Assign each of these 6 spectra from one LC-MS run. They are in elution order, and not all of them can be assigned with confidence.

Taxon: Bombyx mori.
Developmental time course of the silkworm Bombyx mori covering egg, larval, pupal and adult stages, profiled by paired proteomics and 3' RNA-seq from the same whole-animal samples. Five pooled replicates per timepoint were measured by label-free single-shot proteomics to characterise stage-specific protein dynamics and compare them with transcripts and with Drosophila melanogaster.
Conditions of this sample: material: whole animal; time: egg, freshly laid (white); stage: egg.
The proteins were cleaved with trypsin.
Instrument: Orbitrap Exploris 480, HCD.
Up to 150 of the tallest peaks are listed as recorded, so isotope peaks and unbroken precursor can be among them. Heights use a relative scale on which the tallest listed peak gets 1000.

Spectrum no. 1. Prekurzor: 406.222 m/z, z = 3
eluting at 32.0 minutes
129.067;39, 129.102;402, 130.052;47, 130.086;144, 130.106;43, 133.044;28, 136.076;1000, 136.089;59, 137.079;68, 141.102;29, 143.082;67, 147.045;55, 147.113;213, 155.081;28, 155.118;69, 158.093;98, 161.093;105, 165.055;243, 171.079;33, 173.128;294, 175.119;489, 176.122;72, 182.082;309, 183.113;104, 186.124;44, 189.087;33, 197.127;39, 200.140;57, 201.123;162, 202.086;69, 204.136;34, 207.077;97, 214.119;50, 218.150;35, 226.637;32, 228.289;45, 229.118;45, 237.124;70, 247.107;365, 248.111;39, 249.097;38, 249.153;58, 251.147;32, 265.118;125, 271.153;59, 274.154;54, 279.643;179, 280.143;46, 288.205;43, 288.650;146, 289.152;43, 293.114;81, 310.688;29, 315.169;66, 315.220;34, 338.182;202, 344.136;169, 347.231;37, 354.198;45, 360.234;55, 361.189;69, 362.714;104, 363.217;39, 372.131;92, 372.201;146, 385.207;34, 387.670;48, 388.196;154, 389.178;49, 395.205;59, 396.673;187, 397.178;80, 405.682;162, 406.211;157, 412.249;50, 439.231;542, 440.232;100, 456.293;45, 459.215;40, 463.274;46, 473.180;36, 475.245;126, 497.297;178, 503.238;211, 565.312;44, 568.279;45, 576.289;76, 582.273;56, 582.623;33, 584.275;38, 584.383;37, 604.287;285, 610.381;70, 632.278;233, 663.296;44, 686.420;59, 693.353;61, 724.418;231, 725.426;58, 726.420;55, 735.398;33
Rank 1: EYTVNLHK[+57.0215]R (long shot)
Peak identities: 175.119 (y1 +R), 360.234 (y2 +K[+57.0215]), 497.297 (y3 +H), 249.153 (y3²⁺), 610.381 (y4 +L), 724.418 (y5 +N), 362.714 (y5²⁺), 412.249 (y6²⁺ +V), 293.114 (b2 +EY), 158.093 (y1-NH3), 354.198 (y5-NH3²⁺), 265.118 (a2), 315.169 (int. TVN), 136.076 (Imm-Y), 137.079 (Imm-Y iso1), 176.122 (y1 iso1), 363.217 (y5²⁺ iso1), 725.426 (y5 iso1)

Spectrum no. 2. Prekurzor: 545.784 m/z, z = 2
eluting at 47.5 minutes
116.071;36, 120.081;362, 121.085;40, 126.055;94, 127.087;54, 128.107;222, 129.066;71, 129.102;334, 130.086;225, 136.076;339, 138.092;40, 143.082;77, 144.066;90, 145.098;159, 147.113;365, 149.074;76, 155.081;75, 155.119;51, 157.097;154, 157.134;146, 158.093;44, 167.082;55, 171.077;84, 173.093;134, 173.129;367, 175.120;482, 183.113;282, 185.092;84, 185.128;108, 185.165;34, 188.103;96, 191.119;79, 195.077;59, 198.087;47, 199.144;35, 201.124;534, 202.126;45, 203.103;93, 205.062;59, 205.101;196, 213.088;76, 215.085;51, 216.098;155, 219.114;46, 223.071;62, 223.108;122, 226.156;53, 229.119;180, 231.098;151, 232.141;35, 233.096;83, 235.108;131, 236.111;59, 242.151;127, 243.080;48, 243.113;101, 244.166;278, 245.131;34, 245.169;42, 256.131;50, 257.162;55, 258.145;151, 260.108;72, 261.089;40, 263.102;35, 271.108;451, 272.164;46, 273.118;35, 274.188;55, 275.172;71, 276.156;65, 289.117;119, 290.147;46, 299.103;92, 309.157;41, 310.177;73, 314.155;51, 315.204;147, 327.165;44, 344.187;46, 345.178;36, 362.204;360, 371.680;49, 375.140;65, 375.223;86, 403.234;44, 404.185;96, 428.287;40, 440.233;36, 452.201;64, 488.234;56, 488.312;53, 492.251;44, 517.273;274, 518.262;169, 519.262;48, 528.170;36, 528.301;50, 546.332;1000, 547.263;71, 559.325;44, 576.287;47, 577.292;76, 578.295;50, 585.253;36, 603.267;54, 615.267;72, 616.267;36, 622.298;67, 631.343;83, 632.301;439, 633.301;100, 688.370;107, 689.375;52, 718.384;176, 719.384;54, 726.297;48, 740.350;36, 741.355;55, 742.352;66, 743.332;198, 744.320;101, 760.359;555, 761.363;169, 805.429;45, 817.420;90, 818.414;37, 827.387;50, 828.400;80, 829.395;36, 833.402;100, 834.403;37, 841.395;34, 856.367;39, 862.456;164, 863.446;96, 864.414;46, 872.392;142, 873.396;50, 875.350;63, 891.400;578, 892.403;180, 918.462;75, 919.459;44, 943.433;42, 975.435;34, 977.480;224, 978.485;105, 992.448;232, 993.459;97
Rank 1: LN[+0.9840]GSTELVEK (likely)
Peak identities: 147.113 (y1 +K), 276.156 (y2 +E), 375.223 (y3 +V), 488.312 (y4 +L), 805.429 (y7 +STE), 862.456 (y8 +G), 977.480 (y9 +N[+0.9840]), 229.119 (b2 +LN[+0.9840]), 603.267 (b6), 129.102 (y1-H2O), 130.086 (y1-NH3), 585.253 (b6-H2O), 201.124 (a2), 258.145 (a3), 202.126 (a2 iso1), 978.485 (y9 iso1)

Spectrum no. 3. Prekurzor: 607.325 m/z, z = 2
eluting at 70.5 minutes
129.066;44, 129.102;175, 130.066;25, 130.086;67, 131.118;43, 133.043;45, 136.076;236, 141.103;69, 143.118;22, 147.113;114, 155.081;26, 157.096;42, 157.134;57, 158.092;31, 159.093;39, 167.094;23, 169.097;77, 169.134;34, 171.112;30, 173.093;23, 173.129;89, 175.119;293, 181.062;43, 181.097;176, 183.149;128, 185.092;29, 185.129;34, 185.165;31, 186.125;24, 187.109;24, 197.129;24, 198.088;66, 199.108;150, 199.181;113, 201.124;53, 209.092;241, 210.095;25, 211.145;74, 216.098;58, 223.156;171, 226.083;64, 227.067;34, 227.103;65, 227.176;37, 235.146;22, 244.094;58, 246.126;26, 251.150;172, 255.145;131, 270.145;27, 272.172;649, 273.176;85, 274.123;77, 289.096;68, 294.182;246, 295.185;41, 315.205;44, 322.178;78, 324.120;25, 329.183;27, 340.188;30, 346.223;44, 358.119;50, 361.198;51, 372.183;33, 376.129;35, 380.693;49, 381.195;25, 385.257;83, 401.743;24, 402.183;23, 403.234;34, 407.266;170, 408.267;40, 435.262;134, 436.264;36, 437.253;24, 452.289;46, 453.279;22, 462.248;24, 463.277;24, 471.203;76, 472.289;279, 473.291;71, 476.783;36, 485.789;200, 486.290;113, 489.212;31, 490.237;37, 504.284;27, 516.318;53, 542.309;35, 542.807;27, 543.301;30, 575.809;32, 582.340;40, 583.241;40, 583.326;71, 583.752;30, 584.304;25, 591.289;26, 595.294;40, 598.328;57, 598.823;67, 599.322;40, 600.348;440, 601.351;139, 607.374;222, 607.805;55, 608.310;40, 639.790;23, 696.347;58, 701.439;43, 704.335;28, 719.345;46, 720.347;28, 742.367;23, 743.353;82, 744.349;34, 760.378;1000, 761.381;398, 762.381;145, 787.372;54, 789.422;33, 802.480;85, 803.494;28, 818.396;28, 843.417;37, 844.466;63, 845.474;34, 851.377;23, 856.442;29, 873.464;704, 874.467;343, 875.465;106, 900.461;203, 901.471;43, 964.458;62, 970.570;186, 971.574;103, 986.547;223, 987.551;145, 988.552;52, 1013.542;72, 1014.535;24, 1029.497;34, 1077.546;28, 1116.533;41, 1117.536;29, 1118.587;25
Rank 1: EPILC[+57.0215]QSIPR isolated at M+1 (near certain)
Molecular formula: C52H89N15O16S | Calculated monoisotopic mass: 1211.6332 Da
Peak identities: 175.119 (y1 +R), 272.172 (y2 +P), 385.257 (y3 +I), 472.289 (y4 +S), 600.348 (y5 +Q), 760.378 (y6 +C[+57.0215]), 380.693 (y6²⁺), 873.464 (y7 +L), 986.547 (y8 +I), 542.309 (y9²⁺ +P), 227.103 (b2 +EP), 340.188 (b3 +I), 158.092 (y1-NH3), 255.145 (y2-NH3), 582.340 (y5-H2O), 583.326 (y5-NH3), 742.367 (y6-H2O), 743.353 (y6-NH3), 372.183 (y6-NH3²⁺), 856.442 (y7-NH3), 209.092 (b2-H2O), 322.178 (b3-H2O), 435.262 (b4-H2O), 595.294 (b5-H2O), 199.108 (a2), 173.129 (int. SI-CO), 183.149 (int. PI-CO), 198.088 (int. QS-H2O), 199.181 (int. IL-CO), 201.124 (int. SI), 211.145 (int. PI), 216.098 (int. QS), 227.176 (int. IL), 246.126 (int. LC[+57.0215]-CO), 274.123 (int. LC[+57.0215]), 289.096 (int. C[+57.0215]Q), 329.183 (int. QSI), 358.119 (int. C[+57.0215]QS-H2O), 376.129 (int. C[+57.0215]QS), 402.183 (int. LC[+57.0215]Q), 489.212 (int. LC[+57.0215]QS), 133.043 (Imm-C(cam)), 210.095 (b2-H2O iso1), 273.176 (y2 iso1), 381.195 (y6²⁺ iso1), 436.264 (b4-H2O iso1), 473.291 (y4 iso1), 542.807 (y9²⁺ iso1), 601.351 (y5 iso1), 761.381 (y6 iso1), 762.381 (y6 iso2), 874.467 (y7 iso1), 875.465 (y7 iso2), 987.551 (y8 iso1), 988.552 (y8 iso2)

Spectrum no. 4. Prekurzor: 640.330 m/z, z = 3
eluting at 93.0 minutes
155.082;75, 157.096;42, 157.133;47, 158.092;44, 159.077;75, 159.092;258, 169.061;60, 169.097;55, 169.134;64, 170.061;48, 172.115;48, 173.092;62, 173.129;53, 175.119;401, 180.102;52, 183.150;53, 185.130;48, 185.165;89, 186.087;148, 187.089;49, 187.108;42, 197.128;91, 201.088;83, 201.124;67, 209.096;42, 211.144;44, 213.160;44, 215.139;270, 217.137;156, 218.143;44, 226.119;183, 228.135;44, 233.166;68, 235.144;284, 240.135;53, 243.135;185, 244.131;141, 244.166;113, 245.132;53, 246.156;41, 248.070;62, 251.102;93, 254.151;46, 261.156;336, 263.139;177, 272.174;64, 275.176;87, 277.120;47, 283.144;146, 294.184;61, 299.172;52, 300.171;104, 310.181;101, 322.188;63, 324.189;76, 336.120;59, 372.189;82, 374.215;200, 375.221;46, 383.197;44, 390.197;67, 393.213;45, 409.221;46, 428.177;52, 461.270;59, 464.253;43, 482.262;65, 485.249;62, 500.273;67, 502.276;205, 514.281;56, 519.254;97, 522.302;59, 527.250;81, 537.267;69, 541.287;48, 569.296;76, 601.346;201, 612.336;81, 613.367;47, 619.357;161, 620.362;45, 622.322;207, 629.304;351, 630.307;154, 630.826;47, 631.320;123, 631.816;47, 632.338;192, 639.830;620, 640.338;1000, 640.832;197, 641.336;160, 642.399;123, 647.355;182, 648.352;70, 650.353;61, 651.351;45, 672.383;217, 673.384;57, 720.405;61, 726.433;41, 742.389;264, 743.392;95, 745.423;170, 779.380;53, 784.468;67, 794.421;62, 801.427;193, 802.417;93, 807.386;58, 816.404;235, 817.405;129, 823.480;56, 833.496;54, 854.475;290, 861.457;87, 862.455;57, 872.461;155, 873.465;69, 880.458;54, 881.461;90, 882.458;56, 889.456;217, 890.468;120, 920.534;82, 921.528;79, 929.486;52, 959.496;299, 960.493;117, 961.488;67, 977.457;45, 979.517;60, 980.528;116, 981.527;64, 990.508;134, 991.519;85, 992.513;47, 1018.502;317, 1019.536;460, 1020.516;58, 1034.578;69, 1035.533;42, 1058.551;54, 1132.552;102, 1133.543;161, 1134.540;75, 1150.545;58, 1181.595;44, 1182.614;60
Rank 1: ELVSAISC[+57.0215]VSAEAVQGAAR isolated at M+1 (near certain)
Molecular formula: C79H136N24O29S | Calculated monoisotopic mass: 1916.9626 Da
Peak identities: 175.119 (y1 +R), 246.156 (y2 +A), 374.215 (y4 +GA), 502.276 (y5 +Q), 601.346 (y6 +V), 672.383 (y7 +A), 801.427 (y8 +E), 872.461 (y9 +A), 1058.551 (y11 +VS), 243.135 (b2 +EL), 500.273 (b5 +VSA), 613.367 (b6 +I), 959.496 (b9 +SC[+57.0215]V), 158.092 (y1-NH3), 300.171 (y3-NH3), 485.249 (y5-NH3), 324.189 (b3-H2O), 482.262 (b5-H2O), 215.139 (a2), 299.172 (int. AVQ), 375.221 (y4 iso1), 673.384 (y7 iso1), 873.465 (y9 iso1), 960.493 (b9 iso1), 961.488 (b9 iso2)

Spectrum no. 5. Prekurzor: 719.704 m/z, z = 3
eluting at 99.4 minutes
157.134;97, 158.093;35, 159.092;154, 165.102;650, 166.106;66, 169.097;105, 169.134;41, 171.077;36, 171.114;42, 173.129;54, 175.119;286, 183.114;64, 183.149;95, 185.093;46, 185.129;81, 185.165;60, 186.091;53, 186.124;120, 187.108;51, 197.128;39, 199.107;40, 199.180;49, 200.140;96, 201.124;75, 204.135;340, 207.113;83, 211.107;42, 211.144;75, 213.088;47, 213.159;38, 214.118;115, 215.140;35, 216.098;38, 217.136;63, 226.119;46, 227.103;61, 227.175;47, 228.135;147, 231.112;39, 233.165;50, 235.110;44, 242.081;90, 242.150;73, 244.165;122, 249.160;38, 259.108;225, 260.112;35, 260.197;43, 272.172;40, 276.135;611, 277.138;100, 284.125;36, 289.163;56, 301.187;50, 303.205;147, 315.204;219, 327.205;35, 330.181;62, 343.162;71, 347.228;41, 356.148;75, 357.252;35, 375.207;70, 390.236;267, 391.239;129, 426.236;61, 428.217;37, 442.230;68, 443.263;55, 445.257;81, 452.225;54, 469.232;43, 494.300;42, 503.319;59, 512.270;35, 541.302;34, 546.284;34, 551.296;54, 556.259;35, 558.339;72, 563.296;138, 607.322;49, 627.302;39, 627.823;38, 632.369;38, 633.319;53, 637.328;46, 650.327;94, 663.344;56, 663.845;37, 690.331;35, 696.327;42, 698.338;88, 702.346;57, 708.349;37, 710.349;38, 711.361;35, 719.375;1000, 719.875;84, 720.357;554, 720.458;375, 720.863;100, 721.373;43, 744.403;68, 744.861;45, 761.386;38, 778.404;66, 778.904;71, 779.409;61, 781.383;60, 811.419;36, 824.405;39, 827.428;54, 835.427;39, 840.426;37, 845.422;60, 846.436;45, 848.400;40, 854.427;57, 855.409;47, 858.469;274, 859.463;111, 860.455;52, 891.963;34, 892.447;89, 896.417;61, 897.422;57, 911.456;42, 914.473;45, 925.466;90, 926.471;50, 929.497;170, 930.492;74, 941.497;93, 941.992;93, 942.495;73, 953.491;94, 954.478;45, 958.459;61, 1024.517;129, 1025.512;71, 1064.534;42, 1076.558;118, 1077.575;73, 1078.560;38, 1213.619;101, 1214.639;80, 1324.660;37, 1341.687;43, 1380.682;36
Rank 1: no confident match

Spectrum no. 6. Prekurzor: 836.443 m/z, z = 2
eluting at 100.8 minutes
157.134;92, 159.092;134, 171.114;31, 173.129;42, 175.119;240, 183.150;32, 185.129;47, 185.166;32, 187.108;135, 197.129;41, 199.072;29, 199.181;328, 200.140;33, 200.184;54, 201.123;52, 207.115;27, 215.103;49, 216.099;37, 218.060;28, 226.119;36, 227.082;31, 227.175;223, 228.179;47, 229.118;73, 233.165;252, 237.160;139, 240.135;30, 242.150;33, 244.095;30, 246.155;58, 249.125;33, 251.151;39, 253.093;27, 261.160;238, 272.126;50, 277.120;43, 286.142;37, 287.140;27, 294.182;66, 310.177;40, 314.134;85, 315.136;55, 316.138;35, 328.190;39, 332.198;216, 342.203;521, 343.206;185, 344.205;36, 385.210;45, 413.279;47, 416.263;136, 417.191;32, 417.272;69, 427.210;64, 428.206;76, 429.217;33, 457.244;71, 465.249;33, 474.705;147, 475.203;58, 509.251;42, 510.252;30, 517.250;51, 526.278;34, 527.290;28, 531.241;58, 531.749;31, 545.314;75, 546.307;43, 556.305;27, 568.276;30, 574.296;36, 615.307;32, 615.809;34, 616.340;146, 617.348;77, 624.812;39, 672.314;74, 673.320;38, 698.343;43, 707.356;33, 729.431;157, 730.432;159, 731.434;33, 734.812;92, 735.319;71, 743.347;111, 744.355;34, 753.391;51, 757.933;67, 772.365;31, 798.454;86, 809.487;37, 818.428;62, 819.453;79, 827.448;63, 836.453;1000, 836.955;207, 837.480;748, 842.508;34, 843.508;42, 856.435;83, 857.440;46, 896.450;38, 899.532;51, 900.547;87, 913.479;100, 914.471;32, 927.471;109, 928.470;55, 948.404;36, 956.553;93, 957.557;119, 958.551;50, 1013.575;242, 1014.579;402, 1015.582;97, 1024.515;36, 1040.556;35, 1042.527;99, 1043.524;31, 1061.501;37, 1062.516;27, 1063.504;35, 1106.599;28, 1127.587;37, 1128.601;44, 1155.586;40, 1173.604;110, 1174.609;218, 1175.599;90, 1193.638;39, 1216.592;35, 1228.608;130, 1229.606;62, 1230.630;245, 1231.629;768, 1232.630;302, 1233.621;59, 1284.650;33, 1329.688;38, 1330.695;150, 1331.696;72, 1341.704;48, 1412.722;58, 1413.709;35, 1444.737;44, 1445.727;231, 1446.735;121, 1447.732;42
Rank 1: ILDVGC[+57.0215]GGGILAEGLAR isolated at M+1 (very likely)
Molecular formula: C71H123N21O23S | Calculated monoisotopic mass: 1669.8821 Da
Peak identities: 175.119 (y1 +R), 246.155 (y2 +A), 416.263 (y4 +GL), 545.314 (y5 +E), 616.340 (y6 +A), 729.431 (y7 +L), 842.508 (y8 +I), 899.532 (y9 +G), 956.553 (y10 +G), 1013.575 (y11 +G), 1173.604 (y12 +C[+57.0215]), 1230.630 (y13 +G), 615.809 (y13²⁺), 1329.688 (y14 +V), 1444.737 (y15 +D), 227.175 (b2 +IL), 342.203 (b3 +D), 772.365 (b8), 527.290 (y5-H2O), 1155.586 (y12-H2O), 199.181 (a2), 827.448 (parent-NH3²⁺), 242.150 (int. GLA), 272.126 (int. DVG), 328.190 (int. LDV), 385.210 (int. LDVG), 200.184 (a2 iso1), 228.179 (b2 iso1), 343.206 (b3 iso1), 617.348 (y6 iso1), 730.432 (y7 iso1), 731.434 (y7 iso2), 843.508 (y8 iso1), 957.557 (y10 iso1), 1014.579 (y11 iso1), 1015.582 (y11 iso2), 1174.609 (y12 iso1), 1231.629 (y13 iso1), 1232.630 (y13 iso2), 1330.695 (y14 iso1), 1331.696 (y14 iso2)